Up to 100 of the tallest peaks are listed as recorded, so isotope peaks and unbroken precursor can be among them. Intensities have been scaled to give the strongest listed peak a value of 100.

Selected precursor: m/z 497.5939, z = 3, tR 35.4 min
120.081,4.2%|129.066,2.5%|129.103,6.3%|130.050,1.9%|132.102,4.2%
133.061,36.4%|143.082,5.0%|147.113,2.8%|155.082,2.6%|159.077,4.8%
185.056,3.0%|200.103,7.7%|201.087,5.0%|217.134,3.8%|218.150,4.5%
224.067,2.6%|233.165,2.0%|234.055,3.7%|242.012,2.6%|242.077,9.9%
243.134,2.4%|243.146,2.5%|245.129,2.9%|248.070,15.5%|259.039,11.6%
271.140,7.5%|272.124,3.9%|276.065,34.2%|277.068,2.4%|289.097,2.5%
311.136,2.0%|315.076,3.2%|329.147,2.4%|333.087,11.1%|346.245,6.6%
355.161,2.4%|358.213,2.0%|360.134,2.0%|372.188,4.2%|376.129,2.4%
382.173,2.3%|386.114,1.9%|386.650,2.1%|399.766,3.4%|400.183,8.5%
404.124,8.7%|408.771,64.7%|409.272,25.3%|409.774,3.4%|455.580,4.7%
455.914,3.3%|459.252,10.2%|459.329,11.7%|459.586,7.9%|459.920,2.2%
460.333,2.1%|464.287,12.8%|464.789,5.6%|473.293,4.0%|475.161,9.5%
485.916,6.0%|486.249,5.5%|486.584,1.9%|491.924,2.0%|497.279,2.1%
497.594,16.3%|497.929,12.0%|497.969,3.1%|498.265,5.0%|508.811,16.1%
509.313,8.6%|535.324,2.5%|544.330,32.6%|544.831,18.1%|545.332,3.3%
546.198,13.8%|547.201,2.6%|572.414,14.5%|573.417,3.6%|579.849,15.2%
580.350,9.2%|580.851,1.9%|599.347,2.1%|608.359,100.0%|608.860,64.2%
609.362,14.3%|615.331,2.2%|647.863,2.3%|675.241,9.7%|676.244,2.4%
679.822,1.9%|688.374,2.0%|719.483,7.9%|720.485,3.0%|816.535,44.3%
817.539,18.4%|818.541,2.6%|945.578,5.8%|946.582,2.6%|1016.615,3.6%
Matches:
#1 DC[Carbamidomethyl]GAAAEPFLLKAK - high
Modified residues: carbamidomethylation on C2; Elemental formula: C66H107N17O20S; Bond coverage: 13 of 13; Measured neutral mass: 1489.760 Da; Order taken from the database: none
Labelled peaks: 147.113 -> y1, 218.150 -> y2, 346.245 -> y3, 459.329 -> y4, 572.414 -> y5, 719.483 -> y6, 816.535 -> y7, 408.771 -> y7++, 945.578 -> y8, 473.293 -> y8++, 1016.615 -> y9, 508.811 -> y9++, 544.330 -> y10++, 579.849 -> y11++, 608.359 -> y12++, 688.374 -> y13++, 459.252 -> y13+++, 276.065 -> b2, 333.087 -> b3, 404.124 -> b4, 475.161 -> b5, 546.198 -> b6, 675.241 -> b7, 129.103 -> y1-H2O, 464.287 -> y8-H2O++, 535.324 -> y10-H2O++, 315.076 -> b3-H2O, 386.114 -> b4-H2O, 248.070 -> a2, 376.129 -> a4, 491.924 -> prec-NH3+++, 497.594 -> prec+++, 129.066 -> internal GA, 143.082 -> internal AA, 200.103 -> internal GAA, 201.087 -> internal AE, 217.134 -> internal PF-CO, 245.129 -> internal PF, 271.140 -> internal GAAA, 272.124 -> internal AAE, 289.097 -> internal C[Carbamidomethyl]GA, 358.213 -> internal PFL, 360.134 -> internal C[Carbamidomethyl]GAA, 120.081 -> F immonium, 277.068 -> b2 M+1, 409.272 -> y7++ M+1, 409.774 -> y7++ M+2, 459.586 -> y13+++ M+1, 459.920 -> y13+++ M+2, 460.333 -> y4 M+1, 464.789 -> y8-H2O++ M+1, 497.929 -> prec+++ M+1, 498.265 -> prec+++ M+2, 509.313 -> y9++ M+1, 544.831 -> y10++ M+1, 545.332 -> y10++ M+2, 547.201 -> b6 M+1, 573.417 -> y5 M+1, 580.350 -> y11++ M+1, 580.851 -> y11++ M+2, 608.860 -> y12++ M+1, 609.362 -> y12++ M+2, 676.244 -> b7 M+1, 720.485 -> y6 M+1, 817.539 -> y7 M+1, 818.541 -> y7 M+2, 946.582 -> y8 M+1

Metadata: Frag. method: HCD. Material: synthetic peptides.